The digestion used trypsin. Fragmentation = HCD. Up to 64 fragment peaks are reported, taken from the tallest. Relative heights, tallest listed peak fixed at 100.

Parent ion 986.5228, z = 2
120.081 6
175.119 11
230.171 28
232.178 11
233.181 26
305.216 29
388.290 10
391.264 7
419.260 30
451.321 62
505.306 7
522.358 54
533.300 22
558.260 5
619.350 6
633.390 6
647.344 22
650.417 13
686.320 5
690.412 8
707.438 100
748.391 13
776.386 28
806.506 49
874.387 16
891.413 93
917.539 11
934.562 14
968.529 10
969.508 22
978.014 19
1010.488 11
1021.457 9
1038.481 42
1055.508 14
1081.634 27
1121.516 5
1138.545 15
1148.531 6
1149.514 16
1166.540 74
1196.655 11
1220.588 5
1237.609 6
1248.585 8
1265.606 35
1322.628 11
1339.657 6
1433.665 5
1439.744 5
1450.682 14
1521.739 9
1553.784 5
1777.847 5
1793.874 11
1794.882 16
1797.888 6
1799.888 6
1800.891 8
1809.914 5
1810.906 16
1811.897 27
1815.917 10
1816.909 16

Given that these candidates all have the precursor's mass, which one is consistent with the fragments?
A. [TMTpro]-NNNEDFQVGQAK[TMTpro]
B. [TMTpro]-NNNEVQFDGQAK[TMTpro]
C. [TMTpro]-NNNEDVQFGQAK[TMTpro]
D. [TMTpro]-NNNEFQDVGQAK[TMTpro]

Chosen: A ([TMTpro]-NNNEDFQVGQAK[TMTpro]). Counting the matched b and y ions gives 21 for A, 15 for B, 17 for C and 17 for D.

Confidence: 0.99
Fragment annotation: Imm-F = 120.081; cleaved tag = 305.216; a1 = 391.264; b1 = 419.260; y1 = 451.321; a2 = 505.306; y2 = 522.358; b2 = 533.300; a3 = 619.350; y3-NH3 = 633.390; b3 = 647.344; y3 = 650.417; y4-NH3 = 690.412; y4 = 707.438; a4 = 748.391; b4 = 776.386; y5 = 806.506; b5-NH3 = 874.387; b5 = 891.413; y6-NH3 = 917.539; y6 = 934.562; precursor-NH3++ = 978.014; a6 = 1010.488; b6-NH3 = 1021.457; b6 = 1038.481; y7 = 1081.634; a7 = 1138.545; b7-H2O = 1148.531; b7-NH3 = 1149.514; b7 = 1166.540; y8 = 1196.655; a8 = 1237.609; b8-NH3 = 1248.585; b8 = 1265.606; b9 = 1322.628; b10-NH3 = 1433.665; y10 = 1439.744; b10 = 1450.682; b11 = 1521.739; y11 = 1553.784